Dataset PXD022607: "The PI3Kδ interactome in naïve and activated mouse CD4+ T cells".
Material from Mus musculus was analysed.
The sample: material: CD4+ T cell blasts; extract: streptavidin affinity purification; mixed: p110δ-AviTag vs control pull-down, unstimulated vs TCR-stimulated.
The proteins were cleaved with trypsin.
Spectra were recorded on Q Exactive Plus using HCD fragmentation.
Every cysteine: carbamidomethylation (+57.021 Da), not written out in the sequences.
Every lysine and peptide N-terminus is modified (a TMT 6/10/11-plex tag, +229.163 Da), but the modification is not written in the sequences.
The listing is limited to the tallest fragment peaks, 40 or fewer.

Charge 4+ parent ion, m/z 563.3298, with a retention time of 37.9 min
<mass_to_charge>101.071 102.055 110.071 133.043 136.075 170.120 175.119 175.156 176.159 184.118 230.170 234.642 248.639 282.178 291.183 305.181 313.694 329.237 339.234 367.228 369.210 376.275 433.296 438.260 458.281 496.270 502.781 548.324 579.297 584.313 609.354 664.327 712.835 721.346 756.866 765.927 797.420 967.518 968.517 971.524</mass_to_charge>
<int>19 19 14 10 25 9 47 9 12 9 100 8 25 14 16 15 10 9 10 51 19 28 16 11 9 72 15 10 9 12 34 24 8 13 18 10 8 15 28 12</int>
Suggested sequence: HQVSEPKEPEAAIK
Chance of being right: 45%
Lower-ranked matches: anything else [55%]
Observed mass: 2249.290 Da
Labelled peaks:
Q immonium 101.071
E immonium 102.055
H immonium 110.071
b1++ 184.118
tag ion 230.170
a1 339.234
b1 367.228
y1 376.275